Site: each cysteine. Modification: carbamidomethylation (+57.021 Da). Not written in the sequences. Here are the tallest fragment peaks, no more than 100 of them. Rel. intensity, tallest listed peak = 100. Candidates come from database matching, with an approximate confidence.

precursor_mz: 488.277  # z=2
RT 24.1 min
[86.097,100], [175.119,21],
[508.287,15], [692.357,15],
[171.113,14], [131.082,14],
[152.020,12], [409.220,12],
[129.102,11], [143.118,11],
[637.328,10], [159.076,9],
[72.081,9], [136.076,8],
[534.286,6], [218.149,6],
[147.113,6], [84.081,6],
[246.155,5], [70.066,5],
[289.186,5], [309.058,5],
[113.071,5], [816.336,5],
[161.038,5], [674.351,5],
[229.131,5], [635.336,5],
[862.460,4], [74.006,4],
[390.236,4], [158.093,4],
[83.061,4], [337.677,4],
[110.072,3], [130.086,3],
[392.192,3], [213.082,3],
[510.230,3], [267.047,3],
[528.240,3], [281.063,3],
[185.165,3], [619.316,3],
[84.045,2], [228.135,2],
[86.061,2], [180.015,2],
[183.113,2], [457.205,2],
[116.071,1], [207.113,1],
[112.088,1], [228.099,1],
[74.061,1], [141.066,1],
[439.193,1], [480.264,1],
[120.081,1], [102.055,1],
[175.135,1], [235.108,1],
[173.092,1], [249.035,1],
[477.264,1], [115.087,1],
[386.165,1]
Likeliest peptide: LGLGTGSTAAK
Confidence: 0.99
Modified residues: none
Formula: C41H74N12O15
Calculated mass: 974.5397 Da
Share of listed intensity explained: 56%
Backbone bonds with an ion: 10 of 10
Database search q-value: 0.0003
Precursor neutral mass: 974.539 Da
Assigned peaks: 86.097 imm. L/I, 692.357 y8, 171.113 b2, 131.082 GT-28 internal, 129.102 y1-18, 143.118 a2, 159.076 GT internal, 534.286 y6, 218.149 y2, 147.113 y1, 84.081 imm. K-17, 289.186 y3, 674.351 y8-18, 635.336 y7, 862.460 y10, 390.236 y4, 337.677 y8-18^2+, 130.086 y1-17, 228.135 GLG internal, 74.061 imm. T, 141.066 GT-18 internal, 173.092 TA internal, 477.264 y5

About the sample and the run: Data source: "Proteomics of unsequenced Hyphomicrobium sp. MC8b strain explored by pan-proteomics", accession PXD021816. Organism: Hyphomicrobium sp. MC8b. Cell pellets lysed in LDS buffer with bead beating; short SDS-PAGE, single gel band in-gel trypsin digestion; nanoLC C18 90-min gradient on Q Exactive HF, Top20 data-dependent HCD, label-free quantification. Recorded for this sample: strain: MC8b; material: cells; medium: mineral minimal medium; time: exponential phase; genome: PRJEB40967. The protein sample was treated with trypsin for digestion. Acquisition instrument: Q Exactive HF.